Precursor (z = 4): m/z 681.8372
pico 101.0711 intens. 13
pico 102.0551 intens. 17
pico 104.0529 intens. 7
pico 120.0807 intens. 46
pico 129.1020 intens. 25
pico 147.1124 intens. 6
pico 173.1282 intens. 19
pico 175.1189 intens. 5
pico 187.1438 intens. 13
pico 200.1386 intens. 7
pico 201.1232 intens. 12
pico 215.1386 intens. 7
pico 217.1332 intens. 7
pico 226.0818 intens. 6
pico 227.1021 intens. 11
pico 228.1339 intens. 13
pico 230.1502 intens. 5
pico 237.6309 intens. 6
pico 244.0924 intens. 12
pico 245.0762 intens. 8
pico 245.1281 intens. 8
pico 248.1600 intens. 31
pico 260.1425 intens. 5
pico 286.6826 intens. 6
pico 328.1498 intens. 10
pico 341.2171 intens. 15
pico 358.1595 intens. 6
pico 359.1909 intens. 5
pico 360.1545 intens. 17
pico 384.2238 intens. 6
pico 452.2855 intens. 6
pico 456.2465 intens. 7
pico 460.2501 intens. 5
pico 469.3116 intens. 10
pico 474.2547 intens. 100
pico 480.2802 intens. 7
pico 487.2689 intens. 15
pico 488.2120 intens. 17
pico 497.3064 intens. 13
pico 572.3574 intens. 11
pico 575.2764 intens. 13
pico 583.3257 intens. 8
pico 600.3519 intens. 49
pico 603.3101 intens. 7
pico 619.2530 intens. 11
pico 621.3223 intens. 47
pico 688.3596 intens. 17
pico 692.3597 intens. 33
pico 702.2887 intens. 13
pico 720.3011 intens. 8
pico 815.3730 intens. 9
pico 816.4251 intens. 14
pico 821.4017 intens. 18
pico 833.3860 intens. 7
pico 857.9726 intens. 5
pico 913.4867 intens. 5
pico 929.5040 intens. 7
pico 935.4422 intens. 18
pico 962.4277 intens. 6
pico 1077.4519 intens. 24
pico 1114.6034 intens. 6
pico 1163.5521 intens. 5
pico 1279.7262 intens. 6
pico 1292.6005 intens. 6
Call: MKNLIPFDQMTIEDLNEAFPETK
Confidence: confident, 99%
Monoisotopic mass: 2723.3186 Da; Precursor mass error: +0.4 ppm; Matched intensity: 76%; Cleavages seen: 12 of 22; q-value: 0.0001; Neutral mass: 2723.320 Da
Annotation:
ion	m/z
y1	147.1124
y2	248.1600
y4	474.2547
y4^2	237.6309
y5	621.3223
y6	692.3597
y7	821.4017
y8	935.4422
y10	1163.5521
y11	1292.6005
b2	260.1425
b4	487.2689
b5	600.3519
y1-H2O	129.1020
y2-H2O	230.1502
y3-H2O	359.1909
y4-H2O	456.2465
y5-H2O	603.3101
b5-NH3	583.3257
a5	572.3574
int TI-CO	187.1438
int NL-CO	200.1386
int TI	215.1386
int PF-CO	217.1332
int PE	227.1021
int NL	228.1339
int DQ	244.0924
int ED	245.0762
int PF	245.1281
int PET	328.1498
int NLI	341.2171
int IED	358.1595
int PFD	360.1545
int KNLI	469.3116
int PFDQ	488.2120
int PFDQM	619.2530
int PFDQMT	720.3011
imm Q	101.0711
imm E	102.0551
imm M	104.0529
imm F	120.0807

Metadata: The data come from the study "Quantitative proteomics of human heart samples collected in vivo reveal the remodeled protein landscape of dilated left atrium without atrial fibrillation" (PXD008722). Organism of origin: Homo sapiens. Sample details: material: right atrium biopsy; clinical group: mitral valve regurgitation; fraction: 3. Protein digestion was performed with trypsin. Note that the data were acquired on Q Exactive with HCD fragmentation.